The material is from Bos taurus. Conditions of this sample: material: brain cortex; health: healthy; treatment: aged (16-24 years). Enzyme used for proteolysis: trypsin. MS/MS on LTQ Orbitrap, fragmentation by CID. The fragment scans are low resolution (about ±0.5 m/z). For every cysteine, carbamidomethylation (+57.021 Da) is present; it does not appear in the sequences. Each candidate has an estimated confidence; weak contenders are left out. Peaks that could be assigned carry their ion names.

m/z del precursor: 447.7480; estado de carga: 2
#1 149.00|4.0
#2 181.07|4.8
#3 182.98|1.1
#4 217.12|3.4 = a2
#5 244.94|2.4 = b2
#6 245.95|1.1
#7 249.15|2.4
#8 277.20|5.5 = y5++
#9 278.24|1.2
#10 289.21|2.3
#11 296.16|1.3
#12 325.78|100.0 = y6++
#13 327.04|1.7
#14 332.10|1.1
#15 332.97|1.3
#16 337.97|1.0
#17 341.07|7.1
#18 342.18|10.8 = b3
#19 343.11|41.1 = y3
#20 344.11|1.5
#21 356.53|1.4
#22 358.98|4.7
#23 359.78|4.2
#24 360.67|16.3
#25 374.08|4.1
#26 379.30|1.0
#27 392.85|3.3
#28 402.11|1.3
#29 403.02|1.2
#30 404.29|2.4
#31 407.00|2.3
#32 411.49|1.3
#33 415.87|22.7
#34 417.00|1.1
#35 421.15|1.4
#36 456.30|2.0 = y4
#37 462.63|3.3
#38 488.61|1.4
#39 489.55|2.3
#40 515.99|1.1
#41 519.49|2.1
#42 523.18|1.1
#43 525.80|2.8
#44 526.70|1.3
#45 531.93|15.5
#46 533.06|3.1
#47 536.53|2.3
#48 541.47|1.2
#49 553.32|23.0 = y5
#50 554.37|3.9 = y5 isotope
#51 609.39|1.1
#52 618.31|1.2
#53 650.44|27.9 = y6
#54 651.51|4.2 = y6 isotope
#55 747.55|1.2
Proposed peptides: {"M[Oxidation]PPPLPAR": "confident, 99%"}
Chemical formula: C40H67N11O10S
Calculated monoisotopic mass: 893.4793 Da
Mass error: +2.4 ppm
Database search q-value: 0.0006
Neutral mass: 893.481 Da
Residues the ladder does not order: M1-P2, P6-R8